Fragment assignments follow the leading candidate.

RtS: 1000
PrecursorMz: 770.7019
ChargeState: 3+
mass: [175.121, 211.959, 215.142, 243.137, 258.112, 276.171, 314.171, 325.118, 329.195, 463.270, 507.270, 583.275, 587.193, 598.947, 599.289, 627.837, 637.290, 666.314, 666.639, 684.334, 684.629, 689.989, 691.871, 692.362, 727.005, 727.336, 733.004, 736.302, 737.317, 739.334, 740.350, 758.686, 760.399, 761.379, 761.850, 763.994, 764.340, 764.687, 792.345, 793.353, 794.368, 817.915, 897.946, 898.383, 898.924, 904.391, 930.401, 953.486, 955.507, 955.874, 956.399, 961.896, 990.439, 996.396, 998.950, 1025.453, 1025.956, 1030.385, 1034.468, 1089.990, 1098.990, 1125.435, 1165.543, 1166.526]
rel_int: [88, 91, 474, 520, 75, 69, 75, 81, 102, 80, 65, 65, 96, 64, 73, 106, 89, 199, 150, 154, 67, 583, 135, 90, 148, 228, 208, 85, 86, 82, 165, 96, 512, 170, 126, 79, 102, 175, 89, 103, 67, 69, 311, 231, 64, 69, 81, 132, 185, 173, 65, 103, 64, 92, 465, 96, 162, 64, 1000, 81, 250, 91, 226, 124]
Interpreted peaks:
175.12: y1 +R
329.20: y3 +PG
463.27: y8^2+
627.84: y11^2+ +QNS
691.87: y12^2+ +Q
760.40: y13^2+ +H
817.92: y14^2+ +D
998.95: y17^2+ +SDC(+57.02)
1034.47: y18^2+ +A
689.99: y18^3+
1098.99: y19^2+ +E
733.00: y19^3+
243.14: b2 +LE
314.17: b3 +A
792.35: b14^2+
990.44: y17-NH3^2+
1025.45: y18-H2O^2+
1025.96: y18-NH3^2+
1089.99: y19-H2O^2+
904.39: b16-H2O^2+
215.14: a2
764.69: precursor-H2O^3+
Peptide candidates:
1) LEASDC(+57.02)DHQQNSPTLERPGR - 99%
Elemental formula: C92H148N32O36S | Calculated mass: 2309.0455 Da | Error: +16.6 ppm | Share of listed intensity explained: 52% | Bonds covered: 11 of 19 | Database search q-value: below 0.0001 | Organism: Homo sapiens | Order not fixed by the main ion series: S4-C6, Q10-S12, P13-T14, L15-R17, P18-G19

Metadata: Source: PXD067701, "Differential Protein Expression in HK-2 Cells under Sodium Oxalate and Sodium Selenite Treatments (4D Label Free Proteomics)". The biological material was derived from Homo sapiens. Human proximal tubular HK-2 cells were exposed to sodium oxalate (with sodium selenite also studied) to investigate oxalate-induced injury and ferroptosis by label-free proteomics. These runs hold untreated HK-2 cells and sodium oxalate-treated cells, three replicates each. Conditions of this sample: strain: HK-2; material: cells; treatment: sodium oxalate. Protein digestion was performed with trypsin. Acquisition details: instrument Q Exactive, fragmentation HCD.